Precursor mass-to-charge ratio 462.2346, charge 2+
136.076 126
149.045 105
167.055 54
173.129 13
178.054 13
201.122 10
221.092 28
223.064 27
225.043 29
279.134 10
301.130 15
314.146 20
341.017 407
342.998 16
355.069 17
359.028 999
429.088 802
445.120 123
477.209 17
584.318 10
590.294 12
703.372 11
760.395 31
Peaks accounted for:
y3	314.146
y4	477.209
y5	590.294
y6	703.372
y7	760.395
b2	221.092
Y immonium	136.076
Suggested sequence: YGLIYHAS (highly likely)
Theoretical neutral mass: 922.4549 Da | Mass error: -0.2 ppm | Share of listed intensity explained: 8% | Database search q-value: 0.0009 | Measured neutral mass: 922.455 Da | Termini: one end was not made by the enzyme | Residues whose order the peaks leave open: H6-S8

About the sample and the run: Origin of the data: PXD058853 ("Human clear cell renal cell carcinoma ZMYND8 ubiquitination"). Taxonomy: Homo sapiens. The proteins were cleaved with trypsin. Source instrument: LTQ Orbitrap Elite. Fragment peaks have been charge-reduced to 1+ wherever their charge could be determined.